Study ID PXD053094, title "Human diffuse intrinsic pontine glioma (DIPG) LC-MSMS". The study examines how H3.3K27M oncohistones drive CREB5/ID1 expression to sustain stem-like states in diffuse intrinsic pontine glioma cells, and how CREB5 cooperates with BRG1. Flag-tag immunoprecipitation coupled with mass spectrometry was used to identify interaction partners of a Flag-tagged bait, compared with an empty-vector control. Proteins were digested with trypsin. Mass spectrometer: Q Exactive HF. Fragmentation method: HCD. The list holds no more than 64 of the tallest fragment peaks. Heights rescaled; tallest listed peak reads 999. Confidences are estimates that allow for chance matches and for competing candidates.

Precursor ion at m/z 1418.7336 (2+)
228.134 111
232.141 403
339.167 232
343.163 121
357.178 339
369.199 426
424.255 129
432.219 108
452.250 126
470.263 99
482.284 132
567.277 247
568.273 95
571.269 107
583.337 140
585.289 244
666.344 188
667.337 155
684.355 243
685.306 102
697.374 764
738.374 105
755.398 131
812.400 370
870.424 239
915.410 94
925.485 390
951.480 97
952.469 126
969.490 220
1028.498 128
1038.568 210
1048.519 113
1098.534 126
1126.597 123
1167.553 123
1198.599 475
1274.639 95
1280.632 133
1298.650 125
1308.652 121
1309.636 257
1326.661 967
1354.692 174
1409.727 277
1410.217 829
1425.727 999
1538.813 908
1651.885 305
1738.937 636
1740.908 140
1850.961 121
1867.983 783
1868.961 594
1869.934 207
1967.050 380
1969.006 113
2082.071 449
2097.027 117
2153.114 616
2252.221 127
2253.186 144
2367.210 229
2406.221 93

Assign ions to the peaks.
228.134 -> int(LN), 232.141 -> y2, 339.167 -> b3-H2O, 343.163 -> int(NID), 357.178 -> b3, 369.199 -> y3, 452.250 -> b4-H2O, 470.263 -> b4, 482.284 -> y4, 567.277 -> b5-H2O, 583.337 -> y5, 585.289 -> b5, 666.344 -> b6-H2O, 667.337 -> b6-NH3, 684.355 -> b6, 697.374 -> y6, 738.374 -> b7-NH3, 755.398 -> b7, 812.400 -> y7, 870.424 -> b8, 925.485 -> y8, 951.480 -> b9-H2O, 952.469 -> b9-NH3, 969.490 -> b9, 1038.568 -> y9, 1098.534 -> b10, 1126.597 -> y20 2+, 1167.553 -> b11-H2O, 1198.599 -> y10, 1280.632 -> b12-H2O, 1298.650 -> b12, 1308.652 -> y11-H2O, 1309.636 -> y11-NH3, 1326.661 -> y11, 1409.727 -> prec-H2O 2+, 1410.217 -> prec-NH3 2+, 1425.727 -> y12, 1538.813 -> y13, 1651.885 -> y14, 1738.937 -> y15, 1850.961 -> y16-NH3, 1867.983 -> y16, 1967.050 -> y17, 2082.071 -> y18, 2153.114 -> y19, 2367.210 -> y21

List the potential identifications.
{"ELNIDVADVESLLVQC[Carbamidomethyl]ILDNTIHGR": "99%"}